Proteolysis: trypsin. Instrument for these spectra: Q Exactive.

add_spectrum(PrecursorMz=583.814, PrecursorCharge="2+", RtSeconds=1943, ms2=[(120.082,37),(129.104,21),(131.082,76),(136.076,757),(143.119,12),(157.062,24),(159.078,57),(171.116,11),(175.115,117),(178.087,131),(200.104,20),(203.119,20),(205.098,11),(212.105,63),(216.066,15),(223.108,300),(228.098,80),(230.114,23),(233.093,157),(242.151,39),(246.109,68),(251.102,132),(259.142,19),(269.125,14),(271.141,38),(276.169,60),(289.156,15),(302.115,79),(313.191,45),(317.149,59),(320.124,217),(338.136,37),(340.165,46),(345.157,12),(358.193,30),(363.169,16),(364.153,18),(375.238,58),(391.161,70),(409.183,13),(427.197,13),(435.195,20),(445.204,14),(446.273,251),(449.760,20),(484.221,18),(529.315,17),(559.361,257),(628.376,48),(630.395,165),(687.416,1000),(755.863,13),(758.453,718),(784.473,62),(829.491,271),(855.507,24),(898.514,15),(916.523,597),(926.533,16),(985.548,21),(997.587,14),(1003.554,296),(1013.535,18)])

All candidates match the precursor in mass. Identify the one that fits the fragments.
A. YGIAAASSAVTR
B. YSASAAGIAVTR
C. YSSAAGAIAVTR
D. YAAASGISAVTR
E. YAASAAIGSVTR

Answer: C

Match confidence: high, 99%
Interpreted peaks:
131.082 int(SA-CO)
136.076 imm(Y)
159.078 int(SA)
200.104 int(AAG)
212.105 int(SAA-H2O)
223.108 a2
228.098 int(SSA-H2O)
230.114 int(SAA)
233.093 b2-H2O
246.109 int(SSA)
251.102 b2
259.142 y2-NH3
271.141 int(AAGA)
276.169 y2
317.149 int(SSAA)
320.124 b3-H2O
338.136 b3
375.238 y3
391.161 b4-H2O
446.273 y4
449.760 y10-H2O^2
559.361 y5
630.395 y6
687.416 y7
758.453 y8
829.491 y9
898.514 y10-H2O
916.523 y10
985.548 y11-H2O
1003.554 y11
Probable co-eluting peptide: VAAAAGVVVAPSR, 2+, precursor 584.35. Ions: b3 242.151, y6 628.376, y8 784.473, y9 855.507, y11 997.587